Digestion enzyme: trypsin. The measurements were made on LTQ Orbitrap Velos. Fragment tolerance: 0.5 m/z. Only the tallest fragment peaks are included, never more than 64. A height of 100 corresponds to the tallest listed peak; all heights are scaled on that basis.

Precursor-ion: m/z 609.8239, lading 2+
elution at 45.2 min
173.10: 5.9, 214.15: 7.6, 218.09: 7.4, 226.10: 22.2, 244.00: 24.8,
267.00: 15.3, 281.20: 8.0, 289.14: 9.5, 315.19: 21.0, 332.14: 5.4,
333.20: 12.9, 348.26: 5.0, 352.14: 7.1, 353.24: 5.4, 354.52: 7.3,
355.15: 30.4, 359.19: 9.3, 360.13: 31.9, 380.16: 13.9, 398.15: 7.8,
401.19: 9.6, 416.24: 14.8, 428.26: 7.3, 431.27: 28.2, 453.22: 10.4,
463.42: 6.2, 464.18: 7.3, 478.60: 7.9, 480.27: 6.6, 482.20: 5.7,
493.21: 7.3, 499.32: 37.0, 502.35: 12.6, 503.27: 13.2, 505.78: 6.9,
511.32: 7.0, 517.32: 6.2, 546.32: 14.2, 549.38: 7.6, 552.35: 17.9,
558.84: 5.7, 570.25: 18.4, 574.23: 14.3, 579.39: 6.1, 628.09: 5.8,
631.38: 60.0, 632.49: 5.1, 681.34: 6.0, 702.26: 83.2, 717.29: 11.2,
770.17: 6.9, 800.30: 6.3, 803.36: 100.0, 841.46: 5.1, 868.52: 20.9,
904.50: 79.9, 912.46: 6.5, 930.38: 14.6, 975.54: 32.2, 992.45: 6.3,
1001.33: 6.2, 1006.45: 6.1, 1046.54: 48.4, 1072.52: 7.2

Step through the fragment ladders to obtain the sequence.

The precursor at m/z 609.8239, charge 2+, has a neutral mass of 1217.633 Da.

y ions: C-terminus first, starting mass water plus a proton (19.018):
y2 218.09: +199.07 = possibly A + K/Q (order not shown)
y3 289.14: +71.05 = A
y4 360.13: +70.99 = A
y5 431.27: +71.14 = A
y6 502.35: +71.08 = A
y7 631.38: +129.03 = E
y8 702.26: +70.88 = A
y9 803.36: +101.10 = T
y10 904.50: +101.14 = T
y11 975.54: +71.04 = A
y12 1046.54: +71.00 = A
Beyond the last y ion, up to the whole peptide (MH+): 172.10 = possibly A + T, or D + G (order not shown)

b ladder, starting at 1.007 for a proton, read from the N-terminus:
b2 173.10: +172.09 = possibly A + T, or D + G (order not shown)
b3 244.00: +70.90 = A
b4 315.19: +71.19 = A
b5 416.24: +101.05 = T
b6 517.32: +101.08 = T
b8 717.29: +199.97 = possibly A + E, or L/I + S, or T + V (order not shown)
b(n) 930.38: +213.09 = possibly G + R, or N + V (order not shown)
b(n) 1072.52: +142.14 = a gap consistent with A + A
MH+ - H2O - last b ion: 128.11 = K/Q

Joining the ladders at b 1072.52 and y 218.09: 70.96 = A

Partial sequence: {172.09}AATTAEAAAAA(K/Q).

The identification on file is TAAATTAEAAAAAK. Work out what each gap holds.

Gap 172.09 -> TA (172.085)
The peptide's calculated mass is 1217.625 Da.

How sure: 99%
What each peak is:
y2	218.09
y3	289.14
y4	360.13
y5	431.27
y6	502.35
y7	631.38
y8	702.26
y9	803.36
y10	904.50
y10++	453.22
y11	975.54
y12	1046.54
b2	173.10
b3	244.00
b4	315.19
b5	416.24
b6	517.32
b8	717.29
b11	930.38
b13	1072.52
b3-H2O	226.10
b5-H2O	398.15
b6-H2O	499.32
b7-H2O	570.25
b10-H2O	841.46
b11-H2O	912.46
y7 13C	632.49